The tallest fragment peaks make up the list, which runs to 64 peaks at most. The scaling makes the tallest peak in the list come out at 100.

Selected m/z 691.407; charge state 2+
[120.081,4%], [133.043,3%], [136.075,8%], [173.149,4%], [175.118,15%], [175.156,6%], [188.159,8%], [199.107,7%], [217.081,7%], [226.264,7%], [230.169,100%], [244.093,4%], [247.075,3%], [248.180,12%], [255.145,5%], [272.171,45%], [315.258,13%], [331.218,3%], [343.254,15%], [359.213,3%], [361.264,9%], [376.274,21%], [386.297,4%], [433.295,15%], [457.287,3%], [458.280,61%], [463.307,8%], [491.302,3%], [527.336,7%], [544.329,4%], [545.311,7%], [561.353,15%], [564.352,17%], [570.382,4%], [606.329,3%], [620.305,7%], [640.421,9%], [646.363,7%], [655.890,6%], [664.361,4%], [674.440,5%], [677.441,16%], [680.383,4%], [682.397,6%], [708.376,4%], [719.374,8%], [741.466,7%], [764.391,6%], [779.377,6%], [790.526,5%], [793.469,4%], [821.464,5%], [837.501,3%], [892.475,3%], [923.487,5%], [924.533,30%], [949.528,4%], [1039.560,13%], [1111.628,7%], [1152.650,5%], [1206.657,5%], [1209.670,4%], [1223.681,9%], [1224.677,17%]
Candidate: (tmt)-LN(deam)SYIQGK(tmt)
Probability correct: 99%
Chemical formula: C57[13C]8H106N12[15N]2O18; Backbone bonds with an ion: 7 of 7; Source protein: Heme-binding protein 2 (HEBP2, Q9Y5Z4); Residues: 69-76; Organism: Homo sapiens; Precursor neutral mass: 1380.799 Da
Identified fragments: y1 at 376.274, y2 at 433.295, y3 at 561.353, y4 at 674.440, y5 at 837.501, y6 at 924.533, y7 at 1039.560, b1 at 343.254, b2 at 458.280, b3 at 545.311, b4 at 708.376, b5 at 821.464, y3-NH3 at 544.329, a1 at 315.258, a4 at 680.383, a5 at 793.469, prec-H2O++ at 682.397, immonium Y at 136.075, intact tag at 230.169

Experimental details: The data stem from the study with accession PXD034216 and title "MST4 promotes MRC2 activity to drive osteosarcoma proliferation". Sample from Homo sapiens. Proteolytic enzyme: trypsin. Instrument: Orbitrap Fusion (fragmentation by HCD).